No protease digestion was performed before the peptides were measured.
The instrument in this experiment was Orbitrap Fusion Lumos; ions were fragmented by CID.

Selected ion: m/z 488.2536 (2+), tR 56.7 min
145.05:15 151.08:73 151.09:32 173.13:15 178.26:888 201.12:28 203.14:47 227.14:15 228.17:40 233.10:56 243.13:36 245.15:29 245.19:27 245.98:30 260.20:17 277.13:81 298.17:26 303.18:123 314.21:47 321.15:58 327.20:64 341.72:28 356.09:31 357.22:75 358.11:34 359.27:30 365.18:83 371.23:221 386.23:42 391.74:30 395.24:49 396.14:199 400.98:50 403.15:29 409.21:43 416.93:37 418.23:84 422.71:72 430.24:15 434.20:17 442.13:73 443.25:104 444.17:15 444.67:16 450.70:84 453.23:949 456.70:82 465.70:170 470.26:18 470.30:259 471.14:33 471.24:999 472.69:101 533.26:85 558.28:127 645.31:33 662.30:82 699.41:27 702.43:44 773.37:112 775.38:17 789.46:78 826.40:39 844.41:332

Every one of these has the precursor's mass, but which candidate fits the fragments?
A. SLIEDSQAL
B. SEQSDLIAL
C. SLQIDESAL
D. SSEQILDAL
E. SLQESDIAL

Candidate A.

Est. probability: 99%
Fragment matches:
844.41 b_8
558.28 b_5
773.37 b_7
443.25 b_4
533.26 y_5
418.23 y_4
662.30 y_6
203.14 y_2
314.21 b_3
826.40 b_8-H2O
645.31 b_6
201.12 b_2
775.38 y_7
173.13 a_2